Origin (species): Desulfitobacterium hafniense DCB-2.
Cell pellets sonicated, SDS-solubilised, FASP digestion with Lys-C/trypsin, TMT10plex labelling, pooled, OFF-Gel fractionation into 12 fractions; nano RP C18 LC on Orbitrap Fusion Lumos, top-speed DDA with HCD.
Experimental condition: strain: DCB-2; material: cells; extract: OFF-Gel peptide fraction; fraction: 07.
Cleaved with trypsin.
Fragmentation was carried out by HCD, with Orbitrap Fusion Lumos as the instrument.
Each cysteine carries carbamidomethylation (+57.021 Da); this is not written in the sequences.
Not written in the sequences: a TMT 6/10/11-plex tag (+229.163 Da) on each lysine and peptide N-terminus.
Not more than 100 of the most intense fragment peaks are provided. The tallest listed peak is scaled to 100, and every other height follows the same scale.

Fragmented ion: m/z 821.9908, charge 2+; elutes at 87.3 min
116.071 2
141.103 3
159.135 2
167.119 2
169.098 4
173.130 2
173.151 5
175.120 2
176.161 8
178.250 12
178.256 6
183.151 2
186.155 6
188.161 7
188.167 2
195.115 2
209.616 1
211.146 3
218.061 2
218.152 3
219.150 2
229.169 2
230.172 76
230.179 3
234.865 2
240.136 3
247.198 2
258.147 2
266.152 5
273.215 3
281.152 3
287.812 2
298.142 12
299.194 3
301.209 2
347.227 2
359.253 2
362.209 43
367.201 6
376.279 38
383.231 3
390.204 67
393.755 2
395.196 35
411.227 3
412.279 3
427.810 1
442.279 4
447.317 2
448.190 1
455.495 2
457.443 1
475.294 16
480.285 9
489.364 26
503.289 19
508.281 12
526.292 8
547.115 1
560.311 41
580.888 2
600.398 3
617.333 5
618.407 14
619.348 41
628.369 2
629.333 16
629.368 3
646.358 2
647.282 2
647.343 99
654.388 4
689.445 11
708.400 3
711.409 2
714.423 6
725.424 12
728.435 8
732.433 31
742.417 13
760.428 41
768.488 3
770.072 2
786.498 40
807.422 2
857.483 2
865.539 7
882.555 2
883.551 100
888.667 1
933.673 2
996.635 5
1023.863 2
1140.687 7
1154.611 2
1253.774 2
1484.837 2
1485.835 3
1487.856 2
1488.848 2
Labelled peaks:
* 141.103 = PA-CO internal
* 167.119 = PP-CO internal
* 169.098 = PA internal
* 183.151 = LP-CO internal
* 195.115 = PP internal
* 211.146 = LP internal
* 230.172 = cleaved tag
* 240.136 = IGS-H2O internal
* 258.147 = IGS internal
* 266.152 = PPA internal
* 298.142 = PAE internal
* 359.253 = y1-NH3+
* 362.209 = a1+
* 376.279 = y1+
* 390.204 = b1+
* 393.755 = y5++
* 395.196 = PPAE internal
* 411.227 = PAEI internal
* 442.279 = y6++
* 475.294 = a2+
* 489.364 = y2+
* 503.289 = b2+
* 508.281 = PPAEI internal
* 560.311 = b3+
* 600.398 = y3-H2O+
* 618.407 = y3+
* 619.348 = a4+
* 629.333 = b4-H2O+
* 647.343 = b4+
* 689.445 = y4+
* 732.433 = a5+
* 742.417 = b5-H2O+
* 760.428 = b5+
* 768.488 = y5-H2O+
* 786.498 = y5+
* 857.483 = b6+
* 865.539 = y6-H2O+
* 883.551 = y6+
* 996.635 = y7+
* 1140.687 = y9+
* 1154.611 = b9+
* 1253.774 = y10+
Top hit: CIGSLPPAEIK
ID confidence: 99%
PTMs: only the fixed ones; Molecular formula: C68[13C]8H129N15[15N]2O20S; Mass error: +8.6 ppm; Share of listed intensity explained: 82%; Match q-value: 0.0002; Protein's organism: Desulfitobacterium hafniense